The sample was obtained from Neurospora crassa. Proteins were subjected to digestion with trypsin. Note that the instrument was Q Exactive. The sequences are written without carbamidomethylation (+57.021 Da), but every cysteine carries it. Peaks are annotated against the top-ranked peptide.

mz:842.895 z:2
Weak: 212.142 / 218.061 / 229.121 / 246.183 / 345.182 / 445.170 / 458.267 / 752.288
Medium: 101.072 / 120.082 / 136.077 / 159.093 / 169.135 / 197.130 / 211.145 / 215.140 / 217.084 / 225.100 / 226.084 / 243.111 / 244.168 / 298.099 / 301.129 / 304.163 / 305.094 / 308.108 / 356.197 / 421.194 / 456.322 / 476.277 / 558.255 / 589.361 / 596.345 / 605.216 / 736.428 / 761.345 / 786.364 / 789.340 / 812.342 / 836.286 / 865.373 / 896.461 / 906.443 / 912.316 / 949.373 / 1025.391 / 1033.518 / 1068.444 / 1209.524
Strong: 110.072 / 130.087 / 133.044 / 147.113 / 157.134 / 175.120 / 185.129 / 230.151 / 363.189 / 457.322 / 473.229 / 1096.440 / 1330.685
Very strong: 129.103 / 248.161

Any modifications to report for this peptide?
No, there is none to report.

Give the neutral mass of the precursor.
The expression (m/z − 1.00728) × 2 evaluates to 1683.775 Da.

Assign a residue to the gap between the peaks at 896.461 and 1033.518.
The gap amounts to 137.057; the matching residue is histidine (H) at residue mass 137.059.

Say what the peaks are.
147.113 (y1), 248.161 (y2), 363.189 (y3), 476.277 (y4), 589.361 (y5), 736.428 (y6), 896.461 (y7), 1033.518 (y8), 786.364 (y13^2), 185.129 (b2), 789.340 (b7), 949.373 (b8), 1096.440 (b9), 1209.524 (b10), 129.103 (y1-18), 130.087 (y1-17), 230.151 (y2-18), 345.182 (y3-18), 458.267 (y4-18), 157.134 (a2), 761.345 (a7), 1068.444 (a9), 217.084 (DT internal), 218.061 (CG internal), 229.121 (ID internal), 298.099 (HC internal), 301.129 (YH internal), 305.094 (CGS internal), 308.108 (CF internal), 421.194 (CFI internal), 445.170 (HCF internal), 558.255 (HCFI internal), 110.072 (imm H), 120.082 (imm F), 133.044 (imm C(cam)), 136.077 (imm Y)

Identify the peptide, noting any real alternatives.
LACGSYHCFIIDTK (99%)

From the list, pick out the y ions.
y1, y2, y3, y4, y5, y6, y7, y8 and y13.

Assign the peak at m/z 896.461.
m/z 896.461 corresponds to y7, i.e. the last 7 residues (CFIIDTK), charge 1+.

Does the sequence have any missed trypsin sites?
No, none.